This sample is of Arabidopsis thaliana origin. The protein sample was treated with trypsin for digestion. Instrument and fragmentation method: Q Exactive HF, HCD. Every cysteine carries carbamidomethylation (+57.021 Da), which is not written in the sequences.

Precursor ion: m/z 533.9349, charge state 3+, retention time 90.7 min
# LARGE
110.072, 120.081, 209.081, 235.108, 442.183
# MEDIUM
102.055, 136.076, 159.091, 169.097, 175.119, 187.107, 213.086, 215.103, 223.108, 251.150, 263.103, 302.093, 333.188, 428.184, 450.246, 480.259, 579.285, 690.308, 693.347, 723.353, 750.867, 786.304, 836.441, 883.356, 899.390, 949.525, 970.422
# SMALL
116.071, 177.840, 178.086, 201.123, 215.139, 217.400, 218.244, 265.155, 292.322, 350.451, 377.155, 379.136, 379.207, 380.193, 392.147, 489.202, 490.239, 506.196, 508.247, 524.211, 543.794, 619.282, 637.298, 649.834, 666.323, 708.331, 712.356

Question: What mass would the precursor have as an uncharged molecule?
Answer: Applying (m/z − 1.00728) × 3 yields 1598.783 Da.

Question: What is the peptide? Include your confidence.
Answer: VDSPDHLIGWFSAR, probability 99%

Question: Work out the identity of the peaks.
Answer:
- 175.119: y_1
- 333.188: y_3
- 480.259: y_4
- 723.353: y_6
- 836.441: y_7
- 949.525: y_8
- 543.794: y_9++
- 649.834: y_11++
- 693.347: y_12++
- 750.867: y_13++
- 215.103: b_2
- 187.107: a_2
- 110.072: H immonium
- 120.081: F immonium
- 159.091: W immonium

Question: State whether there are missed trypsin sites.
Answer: No.

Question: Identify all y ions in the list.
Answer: y1, y3, y4, y6, y7, y8, y9, y11, y12 and y13.

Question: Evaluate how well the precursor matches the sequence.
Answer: Taking 533.9353 as the calculated m/z, the error equals -0.8 ppm.

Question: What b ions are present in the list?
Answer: b2.